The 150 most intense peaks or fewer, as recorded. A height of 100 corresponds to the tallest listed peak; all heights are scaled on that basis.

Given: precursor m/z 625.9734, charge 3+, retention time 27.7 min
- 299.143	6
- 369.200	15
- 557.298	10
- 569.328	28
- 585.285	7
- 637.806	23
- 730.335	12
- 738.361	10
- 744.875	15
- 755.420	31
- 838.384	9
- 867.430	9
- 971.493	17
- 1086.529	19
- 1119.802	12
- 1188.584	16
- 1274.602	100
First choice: AASSATISTDSESVSLGHR, 90%
Modified residues: none
Calculated mass: 1874.8970 Da
Mass error: +0.7 ppm
Share of listed intensity explained: 78%
Cleavages seen: 8 of 18
Neutral mass: 1874.898 Da
Peptide ends: one end was not made by the enzyme
Matched peaks:
* 1274.602 = y12
* 755.420 = y7
* 569.328 = y5
* 637.806 = y12^2
* 1086.529 = y10
* 971.493 = y9
* 744.875 = y14^2
* 369.200 = y3
* 867.430 = y17^2
* 585.285 = y11-H2O^2

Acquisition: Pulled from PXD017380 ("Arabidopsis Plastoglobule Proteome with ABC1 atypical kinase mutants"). The sample originates from Arabidopsis thaliana. Thylakoids pelleted from leaf homogenate; plastoglobules released by sonication and floated on sucrose, lyophilized; SDS-PAGE, lanes cut into 7 or 9 slices, in-gel trypsin digestion; label-free nano-LC-MS/MS on Q Exactive. Recorded for this sample: strain: Col-0; time: 2.5 weeks growth; medium: soil, 16 hour photoperiod. Proteolysis was carried out with trypsin. The instrument used was Q Exactive.